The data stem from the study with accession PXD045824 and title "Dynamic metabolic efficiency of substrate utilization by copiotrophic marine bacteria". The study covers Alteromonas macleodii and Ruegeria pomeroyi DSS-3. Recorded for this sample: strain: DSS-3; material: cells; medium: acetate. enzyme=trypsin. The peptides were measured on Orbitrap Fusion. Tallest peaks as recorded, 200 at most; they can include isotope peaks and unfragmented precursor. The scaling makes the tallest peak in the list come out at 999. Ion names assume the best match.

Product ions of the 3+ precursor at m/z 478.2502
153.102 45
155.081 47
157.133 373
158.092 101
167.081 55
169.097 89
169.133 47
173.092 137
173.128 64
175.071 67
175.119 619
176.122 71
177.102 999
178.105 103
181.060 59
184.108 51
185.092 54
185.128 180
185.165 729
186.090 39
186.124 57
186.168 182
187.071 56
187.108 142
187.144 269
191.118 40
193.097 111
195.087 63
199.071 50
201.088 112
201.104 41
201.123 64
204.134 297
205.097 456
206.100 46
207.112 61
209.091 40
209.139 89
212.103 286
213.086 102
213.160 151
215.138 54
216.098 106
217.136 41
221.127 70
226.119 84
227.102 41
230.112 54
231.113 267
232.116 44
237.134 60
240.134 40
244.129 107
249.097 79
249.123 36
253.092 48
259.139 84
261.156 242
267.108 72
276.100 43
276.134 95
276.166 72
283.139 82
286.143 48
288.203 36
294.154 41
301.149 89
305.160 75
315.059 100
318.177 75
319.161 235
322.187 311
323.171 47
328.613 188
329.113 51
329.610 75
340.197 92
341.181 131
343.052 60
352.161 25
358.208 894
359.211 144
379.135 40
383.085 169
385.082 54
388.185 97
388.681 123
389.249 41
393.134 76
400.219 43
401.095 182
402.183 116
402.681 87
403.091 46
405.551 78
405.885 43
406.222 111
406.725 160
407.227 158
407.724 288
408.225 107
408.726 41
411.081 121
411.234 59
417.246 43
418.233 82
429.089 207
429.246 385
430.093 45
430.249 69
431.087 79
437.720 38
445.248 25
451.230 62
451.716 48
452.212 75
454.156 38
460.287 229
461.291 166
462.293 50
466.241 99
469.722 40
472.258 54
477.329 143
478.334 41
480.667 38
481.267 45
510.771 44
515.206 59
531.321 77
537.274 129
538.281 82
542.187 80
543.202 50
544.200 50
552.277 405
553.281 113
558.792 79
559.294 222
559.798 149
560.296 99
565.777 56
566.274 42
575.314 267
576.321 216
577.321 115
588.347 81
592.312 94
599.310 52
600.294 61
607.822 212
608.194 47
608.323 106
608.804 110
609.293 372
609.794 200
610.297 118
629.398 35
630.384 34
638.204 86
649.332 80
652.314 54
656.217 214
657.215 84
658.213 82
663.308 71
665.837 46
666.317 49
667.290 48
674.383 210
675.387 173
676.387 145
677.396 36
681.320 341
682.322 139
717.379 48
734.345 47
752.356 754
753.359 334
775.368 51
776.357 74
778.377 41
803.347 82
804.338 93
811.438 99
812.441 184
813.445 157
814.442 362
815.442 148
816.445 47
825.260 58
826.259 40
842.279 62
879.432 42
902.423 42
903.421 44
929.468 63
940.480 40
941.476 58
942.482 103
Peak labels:
* 157.133 = a2+
* 158.092 = y1-NH3+
* 175.119 = y1+
* 176.122 = y1+ isotope
* 185.128 = b2+
* 407.724 = y7++
* 408.225 = y7++ isotope
* 408.726 = y7++ 2nd isotope
* 531.321 = y4+
* 588.347 = y5+
* 814.442 = y7+
* 815.442 = y7+ isotope
* 816.445 = y7+ 2nd isotope
* 902.423 = b9+
* 903.421 = b9+ isotope
* 929.468 = y8+
Best match: ALATFDPEGEKVR
Reliability: high
Molecular formula: C63H101N17O21
Monoisotopic mass: 1431.7358 Da
Precursor mass error: -4.9 ppm
Cleavages seen: 6 of 12
Species: Ruegeria pomeroyi
Apparently also in the isolation window: GFAETEFR (2+), giving b2+ 205.097, b3+ 276.134, y2+ 322.187, y3+ 451.230, y4+ 552.277, y5+ 681.320, y6+ 752.356